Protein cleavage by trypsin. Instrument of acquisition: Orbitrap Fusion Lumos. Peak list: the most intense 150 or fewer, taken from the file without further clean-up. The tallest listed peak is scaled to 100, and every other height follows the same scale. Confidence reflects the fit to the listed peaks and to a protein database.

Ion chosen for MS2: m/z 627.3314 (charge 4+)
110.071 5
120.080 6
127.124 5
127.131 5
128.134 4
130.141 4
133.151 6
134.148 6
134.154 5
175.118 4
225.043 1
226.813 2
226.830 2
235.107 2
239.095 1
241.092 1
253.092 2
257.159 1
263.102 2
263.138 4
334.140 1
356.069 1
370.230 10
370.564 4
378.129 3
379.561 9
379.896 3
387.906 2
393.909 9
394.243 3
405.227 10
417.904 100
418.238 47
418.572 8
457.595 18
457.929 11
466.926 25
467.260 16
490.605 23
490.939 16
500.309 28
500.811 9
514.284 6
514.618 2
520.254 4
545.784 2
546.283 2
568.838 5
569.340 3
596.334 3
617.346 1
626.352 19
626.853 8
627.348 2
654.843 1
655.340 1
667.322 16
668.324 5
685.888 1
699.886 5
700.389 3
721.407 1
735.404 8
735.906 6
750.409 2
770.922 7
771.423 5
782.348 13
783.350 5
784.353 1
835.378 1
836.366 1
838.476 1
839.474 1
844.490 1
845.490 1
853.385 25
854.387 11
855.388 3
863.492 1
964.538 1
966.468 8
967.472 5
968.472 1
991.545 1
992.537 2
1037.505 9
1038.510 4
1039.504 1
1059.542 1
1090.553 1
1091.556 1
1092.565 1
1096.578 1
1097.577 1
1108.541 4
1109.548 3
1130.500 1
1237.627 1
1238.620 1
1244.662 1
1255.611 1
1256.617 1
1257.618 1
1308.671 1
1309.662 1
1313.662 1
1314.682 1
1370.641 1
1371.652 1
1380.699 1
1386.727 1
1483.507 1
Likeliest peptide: [TMTpro]-FK[TMTpro]DHDFAAIADFDMVR (firm)
Mods: a TMTpro tag on the N-terminus and a TMTpro tag on K2 | Chemical formula: C102[13C]14H174N24[15N]4O31S | Calculated mass: 2505.2972 Da | Intensity explained: 81% | Bonds covered: 12 of 15 | Observed mass: 2505.296 Da | Residues the ladder does not order: F1-D3, M14-V15
Annotated peaks: y1 = 175.12; y3 = 405.23; y4 = 520.25; y5 = 667.32; y6 = 782.35; y7 = 853.39; y8 = 966.47; y9 = 1037.51; y10 = 1108.54; y11 = 1255.61; y12 = 1370.64; b3^2 = 500.31; b4^2 = 568.84; b4^3 = 379.56; b5^3 = 417.90; b6^2 = 699.89; b6^3 = 466.93; b7^2 = 735.40; b7^3 = 490.61; b8^2 = 770.92; b8^3 = 514.28; y2-17 = 257.16; y7-18 = 835.38; y7-17 = 836.37; b5-18^2 = 617.35; internal DF-28 = 235.11; internal DH = 253.09; internal DF = 263.10; internal DFA = 334.14; internal DFD = 378.13; immonium H = 110.07; immonium F = 120.08; reporter ion = 127.12; reporter ion = 127.13; reporter ion = 128.13; reporter ion = 130.14; reporter ion = 133.15; reporter ion = 134.15; reporter ion = 134.15; b4^3 13C = 379.90; b5^3 13C = 418.24; b5^3 13C2 = 418.57; b6^3 13C = 467.26; b7^3 13C = 490.94; b3^2 13C = 500.81; b8^3 13C = 514.62; b4^2 13C = 569.34; y5 13C = 668.32; b6^2 13C = 700.39; b7^2 13C = 735.91; b8^2 13C = 771.42; y6 13C = 783.35; y6 13C2 = 784.35; y7 13C = 854.39; y7 13C2 = 855.39; y8 13C = 967.47; y8 13C2 = 968.47; y9 13C = 1038.51; y9 13C2 = 1039.50; y10 13C = 1109.55; y11 13C = 1256.62; y11 13C2 = 1257.62; y12 13C = 1371.65